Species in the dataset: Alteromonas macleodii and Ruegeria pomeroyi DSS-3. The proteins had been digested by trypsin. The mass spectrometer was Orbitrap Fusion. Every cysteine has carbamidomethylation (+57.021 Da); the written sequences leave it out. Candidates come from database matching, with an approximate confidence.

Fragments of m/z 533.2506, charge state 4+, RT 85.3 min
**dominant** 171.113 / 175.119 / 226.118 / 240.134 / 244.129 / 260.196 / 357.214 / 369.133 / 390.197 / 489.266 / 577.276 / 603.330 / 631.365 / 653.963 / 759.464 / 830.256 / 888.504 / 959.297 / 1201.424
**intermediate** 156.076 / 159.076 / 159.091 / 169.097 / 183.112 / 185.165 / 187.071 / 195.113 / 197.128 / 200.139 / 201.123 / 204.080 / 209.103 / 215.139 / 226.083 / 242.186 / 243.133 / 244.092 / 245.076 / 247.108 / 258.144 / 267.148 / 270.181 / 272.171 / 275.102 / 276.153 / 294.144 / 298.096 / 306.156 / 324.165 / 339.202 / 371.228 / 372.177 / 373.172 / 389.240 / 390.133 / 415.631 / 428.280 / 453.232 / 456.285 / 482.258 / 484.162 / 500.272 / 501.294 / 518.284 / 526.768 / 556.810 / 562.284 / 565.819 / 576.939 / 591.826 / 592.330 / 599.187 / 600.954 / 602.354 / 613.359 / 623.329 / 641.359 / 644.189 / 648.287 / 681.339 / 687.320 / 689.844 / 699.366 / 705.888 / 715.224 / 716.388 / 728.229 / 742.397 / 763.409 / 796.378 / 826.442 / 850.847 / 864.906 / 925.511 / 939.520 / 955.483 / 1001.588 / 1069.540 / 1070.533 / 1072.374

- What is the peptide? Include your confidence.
  AVCAHCDADELEKLEEIK
Match confidence: 99%

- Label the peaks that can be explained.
  - y2, 260.20
- y3, 389.24
- y4, 518.28
- y5, 631.37
- y6, 759.46
- y7, 888.50
- y8, 1001.59
- y8^2+, 501.29
- y9^2+, 565.82
- y10^2+, 623.33
- y13^2+, 796.38
- y14^2+, 864.91
- y14^3+, 576.94
- y16^3+, 653.96
- b2, 171.11
- y2-H2O, 242.19
- y3-H2O, 371.23
- y4-H2O, 500.27
- y5-H2O, 613.36
- y9-H2O^2+, 556.81
- int CAH, 369.13
- int ELE, 372.18
- int AHCD, 484.16
- y14^3+ iso1, 577.28
Probably mixed in: DKLVSSEVRPAVENLVNEK/4 at m/z 532.29, with b2 244.13, y2 276.15, b3 357.21, y3 390.20, b4 456.29, y4 489.27, y5 602.35, y6 716.39